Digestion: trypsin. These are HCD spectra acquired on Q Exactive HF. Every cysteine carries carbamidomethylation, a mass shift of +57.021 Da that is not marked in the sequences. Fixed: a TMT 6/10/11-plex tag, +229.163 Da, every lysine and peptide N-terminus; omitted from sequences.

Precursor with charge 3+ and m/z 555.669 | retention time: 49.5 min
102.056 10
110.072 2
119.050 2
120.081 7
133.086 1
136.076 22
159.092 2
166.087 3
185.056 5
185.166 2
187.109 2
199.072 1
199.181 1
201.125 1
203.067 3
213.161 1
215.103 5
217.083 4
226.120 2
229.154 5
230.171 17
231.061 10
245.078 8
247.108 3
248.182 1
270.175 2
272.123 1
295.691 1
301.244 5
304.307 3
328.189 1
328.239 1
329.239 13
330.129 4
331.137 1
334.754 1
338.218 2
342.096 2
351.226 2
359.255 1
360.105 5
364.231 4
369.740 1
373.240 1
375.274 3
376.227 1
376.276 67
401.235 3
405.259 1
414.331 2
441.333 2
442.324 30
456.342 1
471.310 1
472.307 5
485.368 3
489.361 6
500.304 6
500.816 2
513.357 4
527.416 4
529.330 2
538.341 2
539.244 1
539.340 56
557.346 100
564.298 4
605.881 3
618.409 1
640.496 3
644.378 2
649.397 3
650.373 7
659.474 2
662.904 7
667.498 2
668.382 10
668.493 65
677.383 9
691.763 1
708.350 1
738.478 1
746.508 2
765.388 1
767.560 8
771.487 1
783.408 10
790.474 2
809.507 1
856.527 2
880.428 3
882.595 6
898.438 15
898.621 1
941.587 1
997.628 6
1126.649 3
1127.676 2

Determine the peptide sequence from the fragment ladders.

The neutral mass of the precursor (m/z 555.669, 3+) is 1663.985 Da.

y series from the C-terminal end, starting value H2O + H+ (19.018):
y1 376.276: +357.258 = K(+229.16)
y2 539.340: +163.064 = Y
y3 668.382: +129.042 = E
y4 783.408: +115.026 = D
y5 898.438: +115.030 = D
Step from the final y ion to the whole peptide (MH+): 766.55 = an open gap

Stepping through the b ions from the N-terminus, beginning from a proton (1.007):
b1 329.239: +328.232 = V with the terminal +229.16
b2 442.324: +113.085 = L/I
b4 668.493: +226.169 = maybe L/I + L/I
b5 767.560: +99.067 = V
b6 882.595: +115.035 = D
b8 1126.649: +244.054 = a gap, perhaps D + E
The gap from the last b ion to the whole peptide (MH+, less water) is 520.33, which corresponds to a gap, perhaps K(+229.16) + Y

Reading, N- to C-terminus: VL{226.169}VDDEYK (unresolved stretches are given as masses). Read L as L or I.

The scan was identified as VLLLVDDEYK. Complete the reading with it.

226.169 = LL (calculated 226.168)
The whole peptide comes to 1663.980 Da, against 1663.985 measured.

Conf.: 99%
Fragment assignments:
102.06,imm. E
136.08,imm. Y
185.17,int. LV-CO
187.11,int. VD-CO
203.07,int. DD-CO
213.16,int. LV
215.10,int. VD
217.08,int. DE-CO
230.17,intact tag
231.06,int. DD
245.08,int. DE
270.18,y2++
301.24,a1
328.19,int. LVD
329.24,b1
330.13,int. VDD
342.10,int. DDE-H2O
360.11,int. DDE
376.28,y1
414.33,a2
442.32,b2
527.42,a3
539.34,y2
640.50,a4
650.37,y3-H2O
668.38,y3
668.49,b4
767.56,b5
783.41,y4
880.43,y5-H2O
882.60,b6
898.44,y5
1126.65,b8